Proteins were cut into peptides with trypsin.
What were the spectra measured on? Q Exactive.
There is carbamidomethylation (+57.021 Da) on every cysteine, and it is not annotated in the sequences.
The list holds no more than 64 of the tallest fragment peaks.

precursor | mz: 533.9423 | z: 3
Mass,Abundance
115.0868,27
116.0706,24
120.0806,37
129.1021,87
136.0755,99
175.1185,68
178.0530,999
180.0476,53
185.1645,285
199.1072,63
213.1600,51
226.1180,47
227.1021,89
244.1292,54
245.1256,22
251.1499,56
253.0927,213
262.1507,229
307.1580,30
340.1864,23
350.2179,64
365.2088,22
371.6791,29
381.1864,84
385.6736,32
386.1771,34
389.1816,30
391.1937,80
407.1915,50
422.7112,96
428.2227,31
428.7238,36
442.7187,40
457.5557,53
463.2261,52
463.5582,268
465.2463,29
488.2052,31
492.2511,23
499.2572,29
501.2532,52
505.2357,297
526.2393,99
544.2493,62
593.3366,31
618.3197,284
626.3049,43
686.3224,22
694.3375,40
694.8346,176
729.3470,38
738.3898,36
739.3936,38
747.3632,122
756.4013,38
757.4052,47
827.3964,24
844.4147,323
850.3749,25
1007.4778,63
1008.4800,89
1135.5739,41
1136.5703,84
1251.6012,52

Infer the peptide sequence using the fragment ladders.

Since the precursor at m/z 533.9423 has charge 3+, its neutral mass is 1598.805 Da.

y ions read from the C-terminal end; the starting point is water plus a proton (19.018):
y1 175.1185: +156.1007 = R
y2 262.1507: +87.0322 = S
y3 391.1937: +129.0430 = E
y4 505.2357: +114.0420 = N
y5 618.3197: +113.0840 = L/I
y6 747.3632: +129.0435 = E
y7 844.4147: +97.0515 = P
y8 1007.4778: +163.0631 = Y
y9 1135.5739: +128.0961 = K
Step from the last y ion to MH+: 464.24 = residues left unassigned

b ladder (N-terminus first), start = proton (1.007):
b2 213.1600: +212.1527 = a gap (could be L/I + V, in either order)
b3 350.2179: +137.0579 = H
b4 465.2463: +115.0284 = D
b5 593.3366: +128.0903 = K
b6 756.4013: +163.0647 = Y

Partial sequence: {212.1527}HDKYPELNESR. Mass does not tell L from I, so L stands for either.

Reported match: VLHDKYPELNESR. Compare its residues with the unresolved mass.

212.1527 = VL (calculated 212.152)
The peptide's calculated mass is 1598.805 Da.

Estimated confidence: secure, 99%
Peak assignments: y(1) +R at 175.1185 | y(2) +S at 262.1507 | y(3) +E at 391.1937 | y(4) +N at 505.2357 | y(5) +L at 618.3197 | y(6) +E at 747.3632 | y(7) +P at 844.4147 | y(7)++ at 422.7112 | y(8) +Y at 1007.4778 | y(9) +K at 1135.5739 | y(11)++ +HD at 694.3375 | y(11)+++ at 463.2261 | b(2) +VL at 213.1600 | b(3) +H at 350.2179 | b(4) +D at 465.2463 | b(5) +K at 593.3366 | b(6) +Y at 756.4013 | y(2)-NH3 at 245.1256 | y(4)-NH3 at 488.2052 | y(6)-H2O at 729.3470 | y(7)-NH3 at 827.3964 | b(6)-H2O at 738.3898 | a(2) at 185.1645 | int(PE-CO) at 199.1072 | int(PE) at 227.1021 | int(DK) at 244.1292 | int(LH) at 251.1499 | int(HD) at 253.0927 | int(PEL) at 340.1864 | int(HDK) at 381.1864 | int(DKY) at 407.1915 | int(HDKY) at 544.2493 | imm(Y) at 136.0755